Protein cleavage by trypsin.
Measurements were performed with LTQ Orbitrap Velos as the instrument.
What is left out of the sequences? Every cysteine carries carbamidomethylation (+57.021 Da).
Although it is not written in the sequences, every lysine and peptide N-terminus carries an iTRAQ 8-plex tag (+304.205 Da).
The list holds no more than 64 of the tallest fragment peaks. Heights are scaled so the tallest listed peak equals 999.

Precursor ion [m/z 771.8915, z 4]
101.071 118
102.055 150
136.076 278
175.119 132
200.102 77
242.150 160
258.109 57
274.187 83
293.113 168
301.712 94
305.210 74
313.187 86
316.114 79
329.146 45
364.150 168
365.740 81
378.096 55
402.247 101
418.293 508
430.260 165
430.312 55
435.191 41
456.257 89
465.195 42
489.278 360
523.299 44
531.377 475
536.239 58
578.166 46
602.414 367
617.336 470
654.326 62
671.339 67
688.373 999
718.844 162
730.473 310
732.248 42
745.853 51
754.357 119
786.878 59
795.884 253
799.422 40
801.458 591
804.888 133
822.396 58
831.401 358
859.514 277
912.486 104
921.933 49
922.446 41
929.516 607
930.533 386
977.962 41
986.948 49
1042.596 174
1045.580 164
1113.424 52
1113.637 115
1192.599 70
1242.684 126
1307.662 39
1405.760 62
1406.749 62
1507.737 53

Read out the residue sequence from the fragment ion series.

Converting the precursor at m/z 771.8915 (4+) to neutral mass gives 3083.537 Da.

From a start of water plus a proton (19.018), the y ions read from the C-terminal end:
y1 175.119: +156.101 = R
y2 274.187: +99.068 = V
y3 402.247: +128.060 = Q
y4 489.278: +87.031 = S
y5 617.336: +128.058 = Q
y6 688.373: +71.037 = A
y7 801.458: +113.085 = L/I
y8 929.516: +128.058 = Q
y9 1042.596: +113.080 = L/I
y10 1113.637: +71.041 = A
y11 1242.684: +129.047 = E
y12 1405.760: +163.076 = Y
End of the y ladder to MH+: 1678.78 = a stretch that the mass alone does not identify

b ions read from the N-terminal end; the starting point is a proton (1.007):
b1 418.293: +417.286 = L/I with the terminal +304.21
b2 531.377: +113.084 = L/I
b3 602.414: +71.037 = A
b4 730.473: +128.059 = Q
b5 859.514: +129.041 = E
b 1045.580: +186.066 = a gap that may be W, or A + D, or E + G (this step gives no order)
b 1192.599: +147.019 = M(+15.99)

b 1192.599 plus y 1405.760 differs from the neutral mass plus two protons by 487.19 = a stretch that the mass alone does not identify

What the steps support is LLAQE{186.066}M[Oxidation]{487.19}YEALQLAQSQVR; they leave the rest open. Leu and Ile weigh the same, so both are written L.

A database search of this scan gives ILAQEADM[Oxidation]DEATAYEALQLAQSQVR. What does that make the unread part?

186.066: AD, 186.064 by calculation
487.19: DEATA, 487.191 by calculation
Peptide mass: 3083.539 Da (calculated).

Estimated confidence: very high
Matched peaks:
175.119 → y1 +R
274.187 → y2 +V
402.247 → y3 +Q
489.278 → y4 +S
617.336 → y5 +Q
688.373 → y6 +A
801.458 → y7 +L
929.516 → y8 +Q
1042.596 → y9 +L
1113.637 → y10 +A
1242.684 → y11 +E
1405.760 → y12 +Y
418.293 → b1 +I
531.377 → b2 +L
602.414 → b3 +A
730.473 → b4 +Q
859.514 → b5 +E
1045.580 → b7 +AD
1192.599 → b8 +M[Oxidation]
1307.662 → b9 +D
1507.737 → b11 +EA
671.339 → y6-NH3
912.486 → y8-NH3
456.257 → y8-H2O 2+
200.102 → internal AQ
242.150 → internal LQ
258.109 → internal QE
293.113 → internal YE
313.187 → internal LAQ
316.114 → internal EAD
329.146 → internal AQE
364.150 → internal AYE
378.096 → internal DM[Oxidation]D
465.195 → internal TAYE
101.071 → imm(Q)
102.055 → imm(E)
136.076 → imm(Y)
305.210 → intact tag